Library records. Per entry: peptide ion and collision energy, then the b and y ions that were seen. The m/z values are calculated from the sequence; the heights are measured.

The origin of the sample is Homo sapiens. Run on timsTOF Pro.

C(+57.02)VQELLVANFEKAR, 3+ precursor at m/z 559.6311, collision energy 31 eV
418.225 / 100 <y7++>
467.759 / 46 <y8++>
524.301 / 34 <y9++>
630.292 / 17 <b5>
709.394 / 30 <y12++>
743.376 / 53 <b6>
835.442 / 55 <y7>
913.481 / 48 <b8>
934.510 / 13 <y8>
1047.595 / 19 <y9>

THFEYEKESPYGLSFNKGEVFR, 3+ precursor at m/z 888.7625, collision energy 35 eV
386.182 / 66 <b3>
468.217 / 100 <b7++>
515.225 / 64 <b4>
542.283 / 76 <y9++>
550.298 / 34 <y4>
598.825 / 78 <y10++>
607.320 / 46 <y5>
624.780 / 67 <b10++>
627.336 / 40 <y11++>
678.288 / 63 <b5>
706.312 / 60 <b11++>
735.415 / 36 <y6>
757.394 / 54 <y13++>
800.910 / 49 <y14++>
849.458 / 32 <y7>
865.431 / 65 <y15++>
929.478 / 71 <y16++>
996.526 / 57 <y8>
1075.531 / 61 <y18++>
1083.558 / 40 <y9>
1140.053 / 59 <y19++>
1151.500 / 22 <b9>
1213.587 / 61 <y20++>

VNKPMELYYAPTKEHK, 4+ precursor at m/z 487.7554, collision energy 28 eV
370.208 / 100 <y6++>
405.727 / 80 <y7++>
413.214 / 49 <y3>
488.252 / 61 <b8++>
541.309 / 80 <y4>
625.332 / 87 <y10++>
642.357 / 40 <y5>
653.829 / 61 <b11++>
699.349 / 33 <b6>
739.410 / 76 <y6>
803.900 / 65 <y13++>
810.447 / 14 <y7>
973.510 / 62 <y8>
975.497 / 33 <b8>
1136.573 / 49 <y9>

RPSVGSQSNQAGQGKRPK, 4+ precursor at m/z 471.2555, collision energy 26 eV
341.193 / 62 <b3>
421.254 / 93 <y8++>
440.262 / 47 <b4>
497.283 / 100 <b5>
584.315 / 44 <b6>
585.383 / 9 <y5>
712.374 / 42 <b7>
770.463 / 57 <y7>
799.406 / 57 <b8>
841.500 / 29 <y8>

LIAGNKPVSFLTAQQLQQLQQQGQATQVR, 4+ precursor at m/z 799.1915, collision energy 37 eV
227.175 / 21 <b2>
274.187 / 64 <y2>
298.213 / 24 <b3>
402.246 / 77 <y3>
440.766 / 23 <b9++>
469.277 / 25 <b5>
503.294 / 92 <y4>
508.268 / 41 <y9++>
514.300 / 33 <b10++>
570.842 / 40 <b11++>
572.297 / 100 <y10++>
574.331 / 37 <y5>
597.372 / 25 <b6>
621.366 / 36 <b12++>
694.425 / 27 <b7>
702.389 / 47 <y6>
720.914 / 52 <b14++>
756.898 / 31 <y13++>
759.411 / 28 <y7>
784.943 / 39 <b15++>
793.493 / 19 <b8>
813.440 / 32 <y14++>
841.485 / 18 <b16++>
877.469 / 12 <y15++>
880.525 / 10 <b9>
887.469 / 37 <y8>
905.515 / 27 <b17++>
969.544 / 32 <b18++>
1015.528 / 21 <y9>
1026.086 / 5 <b19++>
1027.541 / 34 <y18++>
1027.594 / 29 <b10>
1090.115 / 16 <b20++>
1256.671 / 23 <y11>
1384.729 / 28 <y12>

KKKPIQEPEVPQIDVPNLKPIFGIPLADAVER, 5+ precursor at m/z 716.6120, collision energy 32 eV
304.162 / 52 <y2>
385.292 / 27 <b3>
403.230 / 58 <y3>
435.738 / 39 <y8++>
474.267 / 52 <y4>
589.294 / 49 <y5>
589.351 / 21 <b10++>
660.331 / 100 <y6>
701.906 / 22 <b12++>
758.448 / 48 <b13++>
773.415 / 50 <y7>
815.962 / 51 <b14++>
852.530 / 20 <b7>
865.496 / 62 <b15++>
870.468 / 33 <y8>
1027.586 / 25 <b18++>
1251.210 / 36 <y23++>
1300.726 / 12 <y12>

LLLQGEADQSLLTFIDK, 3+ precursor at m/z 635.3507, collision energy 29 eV
262.140 / 41 <y2>
375.224 / 54 <y3>
425.258 / 52 <y7++>
468.318 / 83 <b4>
522.292 / 88 <y4>
525.340 / 30 <b5>
532.803 / 79 <y9++>
590.316 / 51 <y10++>
623.340 / 64 <y5>
654.382 / 32 <b6>
725.419 / 34 <b7>
736.424 / 100 <y6>
839.438 / 26 <y15++>
840.446 / 41 <b8>
849.508 / 63 <y7>
936.540 / 65 <y8>
968.505 / 41 <b9>
1064.599 / 43 <y9>
1168.621 / 61 <b11>

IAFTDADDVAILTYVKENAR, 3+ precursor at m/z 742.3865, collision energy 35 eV
332.197 / 35 <b3>
360.199 / 29 <y3>
433.245 / 28 <b4>
489.242 / 70 <y4>
547.304 / 43 <y9++>
548.271 / 61 <b5>
603.846 / 37 <y10++>
617.337 / 52 <y5>
619.309 / 38 <b6>
639.364 / 97 <y11++>
716.405 / 51 <y6>
734.336 / 82 <b7>
746.412 / 56 <y13++>
803.925 / 26 <y14++>
839.444 / 100 <y15++>
849.362 / 31 <b8>
879.468 / 67 <y7>
896.957 / 99 <y16++>
947.481 / 56 <y17++>
980.516 / 62 <y8>
990.502 / 39 <b18++>
1019.468 / 53 <b10>
1021.015 / 75 <y18++>
1056.534 / 42 <y19++>
1093.600 / 18 <y9>
1206.684 / 58 <y10>
1277.721 / 26 <y11>

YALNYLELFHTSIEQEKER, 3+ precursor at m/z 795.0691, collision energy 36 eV
235.108 / 37 <b2>
304.162 / 29 <y2>
348.192 / 25 <b3>
409.704 / 32 <y6++>
432.257 / 22 <y3>
462.235 / 44 <b4>
466.246 / 32 <y7++>
509.762 / 39 <y8++>
560.286 / 27 <y9++>
561.299 / 37 <y4>
625.298 / 29 <b5>
628.815 / 28 <y10++>
689.358 / 38 <y5>
702.349 / 7 <y11++>
738.382 / 14 <b6>
758.891 / 70 <y12++>
818.400 / 17 <y6>
823.413 / 32 <y13++>
867.425 / 7 <b7>
879.955 / 39 <y14++>
931.484 / 11 <y7>
961.486 / 77 <y15++>
980.509 / 15 <b8>
1018.508 / 32 <y16++>
1018.516 / 100 <y8>
1040.523 / 13 <b17++>
1075.050 / 25 <y17++>
1110.568 / 73 <y18++>
1119.564 / 24 <y9>
1256.623 / 7 <y10>
1403.691 / 19 <y11>

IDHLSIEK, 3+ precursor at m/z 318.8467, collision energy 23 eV
276.155 / 93 <y2>
366.177 / 74 <b3>
389.239 / 57 <y3>
476.271 / 100 <y4>
566.293 / 59 <b5>
589.356 / 49 <y5>

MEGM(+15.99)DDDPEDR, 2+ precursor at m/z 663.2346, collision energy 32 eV
261.090 / 35 <b2>
290.146 / 55 <y2>
516.241 / 100 <y4>
580.174 / 46 <b5>
631.268 / 43 <y5>
746.295 / 24 <y6>
810.228 / 29 <b7>
861.322 / 37 <y7>
1065.379 / 54 <y9>